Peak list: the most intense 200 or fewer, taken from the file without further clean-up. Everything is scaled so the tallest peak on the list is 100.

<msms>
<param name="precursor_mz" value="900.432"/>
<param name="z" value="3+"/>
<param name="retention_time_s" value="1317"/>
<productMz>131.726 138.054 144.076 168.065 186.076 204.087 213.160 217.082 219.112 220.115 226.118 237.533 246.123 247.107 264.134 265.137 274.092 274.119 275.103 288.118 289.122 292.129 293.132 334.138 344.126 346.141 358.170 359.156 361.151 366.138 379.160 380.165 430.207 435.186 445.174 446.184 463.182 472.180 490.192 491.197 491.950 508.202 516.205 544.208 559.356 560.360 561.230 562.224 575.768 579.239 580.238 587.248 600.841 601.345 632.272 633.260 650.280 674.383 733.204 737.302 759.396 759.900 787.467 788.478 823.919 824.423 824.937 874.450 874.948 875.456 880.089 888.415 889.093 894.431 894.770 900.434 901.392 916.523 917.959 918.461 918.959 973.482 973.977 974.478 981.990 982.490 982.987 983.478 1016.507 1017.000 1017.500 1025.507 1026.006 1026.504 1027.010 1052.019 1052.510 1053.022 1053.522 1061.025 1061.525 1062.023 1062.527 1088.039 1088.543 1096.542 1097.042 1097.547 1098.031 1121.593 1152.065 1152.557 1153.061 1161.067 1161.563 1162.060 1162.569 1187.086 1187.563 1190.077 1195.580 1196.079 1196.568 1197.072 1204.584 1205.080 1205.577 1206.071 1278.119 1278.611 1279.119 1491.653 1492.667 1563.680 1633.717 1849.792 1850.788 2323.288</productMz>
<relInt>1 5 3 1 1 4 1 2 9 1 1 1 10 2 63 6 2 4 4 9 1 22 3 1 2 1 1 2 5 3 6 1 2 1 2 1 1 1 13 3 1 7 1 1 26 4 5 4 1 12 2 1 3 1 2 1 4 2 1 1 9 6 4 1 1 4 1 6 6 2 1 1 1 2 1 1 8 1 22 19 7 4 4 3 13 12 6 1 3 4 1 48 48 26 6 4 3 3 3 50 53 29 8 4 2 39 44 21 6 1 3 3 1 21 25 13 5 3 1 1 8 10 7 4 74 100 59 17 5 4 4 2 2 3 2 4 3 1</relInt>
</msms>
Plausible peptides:
1. (cam)-SFSEAASQSTESTERQELDSARLL (fair)
Peak annotations:
int(SE)	217.08
a(2)	264.13
a(2) 13C	265.14
b(2)-H2O	274.12
int(SEA)	288.12
int(SEA) 13C	289.12
b(2)	292.13
b(2) 13C	293.13
int(AASQ)	358.17
int(SEAA)	359.16
b(3)-H2O	361.15
b(3)	379.16
b(3) 13C	380.17
int(DSAR)	430.21
int(FSEA)	435.19
b(4)-H2O	490.19
b(4)-H2O 13C	491.20
b(4)	508.20
y(5)	559.36
y(5) 13C	560.36
b(5)-H2O	561.23
b(5)	579.24
b(5) 13C	580.24
y(10)²⁺	600.84
y(10)²⁺ 13C	601.35
b(6)-H2O	632.27
b(6)	650.28
y(6)	674.38
b(7)	737.30
y(13)²⁺	759.40
y(13)²⁺ 13C	759.90
y(7)	787.47
y(14)²⁺	823.92
y(15)²⁺	874.45
y(15)²⁺ 13C	874.95
y(15)²⁺ 13C2	875.46
parent-H2O³⁺	894.43
parent-H2O³⁺ 13C	894.77
parent³⁺	900.43
y(8)	916.52
y(16)²⁺	917.96
y(16)²⁺ 13C	918.46
y(16)²⁺ 13C2	918.96
y(17)-NH3²⁺	973.48
y(17)-NH3²⁺ 13C	973.98
y(17)-NH3²⁺ 13C2	974.48
y(17)²⁺	981.99
y(17)²⁺ 13C	982.49
y(17)²⁺ 13C2	982.99
y(18)-H2O²⁺	1016.51
y(18)-H2O²⁺ 13C	1017.00
y(18)-H2O²⁺ 13C2	1017.50
y(18)²⁺	1025.51
y(18)²⁺ 13C	1026.01
y(18)²⁺ 13C2	1026.50
y(18)²⁺ 13C3	1027.01
y(19)-H2O²⁺	1052.02
y(19)²⁺	1061.03
y(19)²⁺ 13C	1061.53
y(19)²⁺ 13C2	1062.02
y(19)²⁺ 13C3	1062.53
y(20)-NH3²⁺	1088.04
y(20)-NH3²⁺ 13C	1088.54
y(20)²⁺	1096.54
y(20)²⁺ 13C	1097.04
y(20)²⁺ 13C2	1097.55
y(21)-H2O²⁺	1152.07
y(21)-H2O²⁺ 13C	1152.56
y(21)-H2O²⁺ 13C2	1153.06
y(21)²⁺	1161.07
y(21)²⁺ 13C	1161.56
y(21)²⁺ 13C2	1162.06
y(21)²⁺ 13C3	1162.57
y(22)-H2O²⁺	1195.58
y(22)-H2O²⁺ 13C	1196.08
y(22)²⁺	1204.58
y(22)²⁺ 13C	1205.08
y(22)²⁺ 13C2	1205.58
y(22)²⁺ 13C3	1206.07
y(23)²⁺	1278.12
y(23)²⁺ 13C	1278.61
y(23)²⁺ 13C2	1279.12

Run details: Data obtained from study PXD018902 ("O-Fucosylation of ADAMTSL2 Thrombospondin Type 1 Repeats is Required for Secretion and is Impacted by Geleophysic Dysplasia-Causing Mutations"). Organism of origin: Mus musculus. Sample details: strain: HEK293T (expression host); material: purified recombinant ADAMTSL2-Myc-6xHis protein. The digest was prepared with chymotrypsin. Recorded with HCD fragmentation (instrument: Q Exactive).